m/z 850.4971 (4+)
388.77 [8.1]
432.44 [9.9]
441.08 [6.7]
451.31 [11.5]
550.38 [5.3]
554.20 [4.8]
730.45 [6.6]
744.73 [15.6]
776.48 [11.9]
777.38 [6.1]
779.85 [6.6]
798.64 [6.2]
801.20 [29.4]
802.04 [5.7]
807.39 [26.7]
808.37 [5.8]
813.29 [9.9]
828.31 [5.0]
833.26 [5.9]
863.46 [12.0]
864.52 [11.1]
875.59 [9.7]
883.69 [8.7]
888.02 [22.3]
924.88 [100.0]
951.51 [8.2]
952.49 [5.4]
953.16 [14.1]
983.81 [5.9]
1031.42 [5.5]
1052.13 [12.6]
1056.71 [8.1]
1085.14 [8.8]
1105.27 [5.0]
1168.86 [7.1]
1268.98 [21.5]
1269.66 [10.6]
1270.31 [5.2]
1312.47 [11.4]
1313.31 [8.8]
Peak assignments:
- y1, 451.31
- y2, 550.38
- y4, 776.48
- y4++, 388.77
- y5, 863.46
- y5++, 432.44
- b14++, 798.64
- b18++, 1031.42
- b20++, 1168.86
- b22++, 1268.98
- b23++, 1312.47
- y4 isotope, 777.38
Top hit: (tmtpro)-LLIEPTAGVGVAAVLSQHFQTVSPEVK(tmtpro) - 90%
PTMs: a TMTpro tag on the N-terminus and a TMTpro tag on K27
Chemical formula: C143[13C]14H258N34[15N]4O44
Calculated mass: 3397.9470 Da
Bonds covered: 7 of 26
Protein match: Serine racemase (SRR, Q9GZT4)
Organism: Homo sapiens
Measured neutral mass: 3397.959 Da

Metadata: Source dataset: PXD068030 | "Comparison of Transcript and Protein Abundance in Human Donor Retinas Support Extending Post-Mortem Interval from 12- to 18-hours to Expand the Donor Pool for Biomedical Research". The biological material was derived from Homo sapiens. Enzyme used for proteolysis: trypsin. Run on Orbitrap Eclipse, fragmented with CID. Expect fragment mass errors of up to 0.5 m/z.